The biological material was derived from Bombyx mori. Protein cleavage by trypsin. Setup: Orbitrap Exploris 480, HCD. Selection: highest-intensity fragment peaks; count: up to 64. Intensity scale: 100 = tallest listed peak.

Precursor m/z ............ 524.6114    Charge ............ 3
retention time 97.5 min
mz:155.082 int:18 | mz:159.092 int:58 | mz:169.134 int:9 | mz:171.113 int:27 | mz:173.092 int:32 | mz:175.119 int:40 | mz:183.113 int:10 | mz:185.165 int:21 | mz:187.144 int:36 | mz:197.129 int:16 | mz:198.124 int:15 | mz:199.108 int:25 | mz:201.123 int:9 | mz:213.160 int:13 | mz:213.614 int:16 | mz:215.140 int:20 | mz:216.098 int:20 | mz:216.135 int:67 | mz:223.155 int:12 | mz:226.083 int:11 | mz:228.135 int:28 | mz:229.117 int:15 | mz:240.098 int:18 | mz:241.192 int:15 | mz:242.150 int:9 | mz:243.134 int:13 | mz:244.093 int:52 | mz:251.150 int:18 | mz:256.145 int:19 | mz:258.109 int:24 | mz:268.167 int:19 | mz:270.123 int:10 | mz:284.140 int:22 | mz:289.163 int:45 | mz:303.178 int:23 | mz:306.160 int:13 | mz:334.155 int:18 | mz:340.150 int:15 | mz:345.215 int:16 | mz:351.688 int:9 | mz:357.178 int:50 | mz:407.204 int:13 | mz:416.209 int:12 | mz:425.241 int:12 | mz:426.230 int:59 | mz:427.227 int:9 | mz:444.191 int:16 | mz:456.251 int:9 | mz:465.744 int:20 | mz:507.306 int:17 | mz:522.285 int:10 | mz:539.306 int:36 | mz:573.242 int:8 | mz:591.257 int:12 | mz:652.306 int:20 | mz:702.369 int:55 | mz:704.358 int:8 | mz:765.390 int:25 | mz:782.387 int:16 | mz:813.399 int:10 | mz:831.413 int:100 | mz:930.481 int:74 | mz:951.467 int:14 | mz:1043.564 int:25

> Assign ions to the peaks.
m/z 175.119: y1
m/z 289.163: y3
m/z 213.614: y4(2+)
m/z 539.306: y5
m/z 702.369: y6
m/z 351.688: y6(2+)
m/z 831.413: y7
m/z 416.209: y7(2+)
m/z 930.481: y8
m/z 465.744: y8(2+)
m/z 1043.564: y9
m/z 522.285: y9(2+)
m/z 173.092: b2
m/z 813.399: y7-H2O
m/z 407.204: y7-H2O(2+)
m/z 155.082: b2-H2O
m/z 268.167: b3-H2O
m/z 357.178: int LNE

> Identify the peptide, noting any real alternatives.
ATLNELVEYIHGGR 99%